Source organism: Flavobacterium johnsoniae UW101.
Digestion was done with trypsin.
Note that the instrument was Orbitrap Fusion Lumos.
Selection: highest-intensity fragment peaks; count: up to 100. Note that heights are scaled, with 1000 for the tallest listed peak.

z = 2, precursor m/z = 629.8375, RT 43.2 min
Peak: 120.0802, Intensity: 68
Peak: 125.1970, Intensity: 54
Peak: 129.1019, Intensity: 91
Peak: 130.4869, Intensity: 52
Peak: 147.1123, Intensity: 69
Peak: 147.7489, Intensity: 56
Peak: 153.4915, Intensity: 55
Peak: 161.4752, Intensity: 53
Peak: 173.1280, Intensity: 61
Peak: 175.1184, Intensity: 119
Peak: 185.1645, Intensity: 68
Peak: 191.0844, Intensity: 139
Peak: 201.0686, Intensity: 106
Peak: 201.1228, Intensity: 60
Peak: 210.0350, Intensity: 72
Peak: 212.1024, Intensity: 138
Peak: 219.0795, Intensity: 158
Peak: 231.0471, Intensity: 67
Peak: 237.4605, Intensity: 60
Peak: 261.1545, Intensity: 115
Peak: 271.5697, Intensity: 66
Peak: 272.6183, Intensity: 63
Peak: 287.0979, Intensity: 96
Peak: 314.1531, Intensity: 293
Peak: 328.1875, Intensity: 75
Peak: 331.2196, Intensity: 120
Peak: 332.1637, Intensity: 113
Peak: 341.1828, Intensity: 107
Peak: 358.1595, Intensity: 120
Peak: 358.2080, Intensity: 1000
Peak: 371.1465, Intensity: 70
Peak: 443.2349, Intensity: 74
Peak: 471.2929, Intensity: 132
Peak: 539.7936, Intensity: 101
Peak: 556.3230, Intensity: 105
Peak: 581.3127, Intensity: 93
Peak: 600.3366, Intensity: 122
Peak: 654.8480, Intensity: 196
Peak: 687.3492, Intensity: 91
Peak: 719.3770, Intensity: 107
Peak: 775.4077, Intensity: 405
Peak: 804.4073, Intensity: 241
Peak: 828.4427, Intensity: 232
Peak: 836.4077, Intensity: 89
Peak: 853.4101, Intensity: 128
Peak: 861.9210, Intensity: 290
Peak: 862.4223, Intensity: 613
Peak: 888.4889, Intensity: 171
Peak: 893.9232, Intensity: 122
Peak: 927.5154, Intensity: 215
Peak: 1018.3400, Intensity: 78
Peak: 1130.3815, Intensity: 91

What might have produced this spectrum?
MSIVDIEIPNK
Confidence in the match: almost certain

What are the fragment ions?
  129.1019 y1-18
  147.1123 y1
  191.0844 a2
  201.0686 b2-18
  219.0795 b2
  261.1545 y2
  314.1531 b3-18
  328.1875 IVD internal
  332.1637 b3
  341.1828 y3-17
  358.1595 DIE internal
  358.2080 y3
  471.2929 y4
  600.3366 y5
  828.4427 y7
  927.5154 y8